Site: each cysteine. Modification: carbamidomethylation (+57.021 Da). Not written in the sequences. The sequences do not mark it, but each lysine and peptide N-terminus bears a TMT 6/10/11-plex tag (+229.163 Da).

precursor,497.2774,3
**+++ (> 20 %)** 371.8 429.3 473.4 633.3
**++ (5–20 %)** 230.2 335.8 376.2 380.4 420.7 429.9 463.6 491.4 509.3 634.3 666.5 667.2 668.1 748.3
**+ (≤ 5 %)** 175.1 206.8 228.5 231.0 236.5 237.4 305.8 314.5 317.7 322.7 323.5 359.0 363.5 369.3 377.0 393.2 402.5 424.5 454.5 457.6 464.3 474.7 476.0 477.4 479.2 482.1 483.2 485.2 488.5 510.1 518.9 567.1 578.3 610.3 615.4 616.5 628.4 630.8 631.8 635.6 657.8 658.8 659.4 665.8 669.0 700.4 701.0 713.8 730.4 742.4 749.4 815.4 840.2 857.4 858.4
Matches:
- RIQDDCPK 99%
Mass error: -1.4 ppm
Intensity explained: 59%
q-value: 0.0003
From protein: Type-1 angiotensin II receptor (AGTR1, P30556)
Taxon: Homo sapiens
Neutral mass: 1488.810 Da
Residues whose order the peaks leave open: R1-D4
What each peak is: y1 +K (376.2); y2 +P (473.4); y3 +C (633.3); y4 +D (748.3); b4++ (371.8); b5 +D (857.4); b5++ (429.3); b6++ +C (509.3); b3-NH3 (610.3); p-H2O+++ (491.4); y3 iso1 (634.3); y4 iso1 (749.4); b5 iso1 (858.4)

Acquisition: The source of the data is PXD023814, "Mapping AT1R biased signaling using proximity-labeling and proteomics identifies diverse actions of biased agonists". The sample analysed here came from Homo sapiens. Sample conditions: material: cells (streptavidin-enriched proximity-labeled proteins); genotype: doxycycline-inducible AT1R-APEX overexpression; extract: biotin-streptavidin enrichment; method: TMT multiplexed labeling, Orbitrap. Enzyme used for proteolysis: trypsin. MS/MS fragmentation: CID. Fragment tolerance: 0.5 m/z.